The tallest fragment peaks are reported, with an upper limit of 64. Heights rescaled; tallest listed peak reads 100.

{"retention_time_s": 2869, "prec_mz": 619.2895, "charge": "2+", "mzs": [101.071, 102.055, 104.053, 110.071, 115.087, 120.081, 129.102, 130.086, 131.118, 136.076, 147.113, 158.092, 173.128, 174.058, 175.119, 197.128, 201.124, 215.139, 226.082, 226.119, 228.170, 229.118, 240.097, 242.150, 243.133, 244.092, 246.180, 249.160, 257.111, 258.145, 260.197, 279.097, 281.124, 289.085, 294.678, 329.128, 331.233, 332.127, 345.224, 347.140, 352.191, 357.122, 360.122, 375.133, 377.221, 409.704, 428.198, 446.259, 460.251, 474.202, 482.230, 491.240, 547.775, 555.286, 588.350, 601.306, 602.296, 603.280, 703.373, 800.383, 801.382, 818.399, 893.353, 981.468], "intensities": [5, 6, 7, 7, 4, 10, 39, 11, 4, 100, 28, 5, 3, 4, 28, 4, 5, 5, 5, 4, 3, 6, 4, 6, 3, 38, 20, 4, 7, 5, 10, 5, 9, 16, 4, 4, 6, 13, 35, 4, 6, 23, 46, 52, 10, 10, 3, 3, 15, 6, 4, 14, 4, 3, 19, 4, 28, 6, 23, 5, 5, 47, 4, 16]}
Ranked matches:
1) [Formyl]-DLYDDKDGLR - good, 85%
2) something unlisted - speculative, 15%
Chemical formula: C52H80N14O21
Calculated mass: 1236.5622 Da
Error: +1.8 ppm
Intensity explained: 43%
Bond coverage: 8 of 9
Source protein: Splicing factor 3A subunit 3 (SF3A3, Q12874)
Protein's organism: Homo sapiens
Precursor neutral mass: 1236.564 Da
Residues whose order the peaks leave open: G8-L9
Matched peaks:
imm Y 136.076
y7 818.399
y3 345.224
y1 175.119
y6 703.373
y5 588.350
y8 981.468
y4 460.251
y8++ 491.240
y7++ 409.704
b2 257.111
y6++ 352.191
a2 229.118
y7-NH3 801.382
y1-NH3 158.092
y7-H2O 800.383
internal YD 279.097
y9++ 547.775
y8-H2O++ 482.230
b7 893.353
y5++ 294.678

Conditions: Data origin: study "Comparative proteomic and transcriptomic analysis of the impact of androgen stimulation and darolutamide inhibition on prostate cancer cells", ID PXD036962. The sample analysed here came from Homo sapiens. The sample: strain: VCaP; material: prostate cancer cell line. The digestion used trypsin. Measured on Q Exactive Plus (HCD).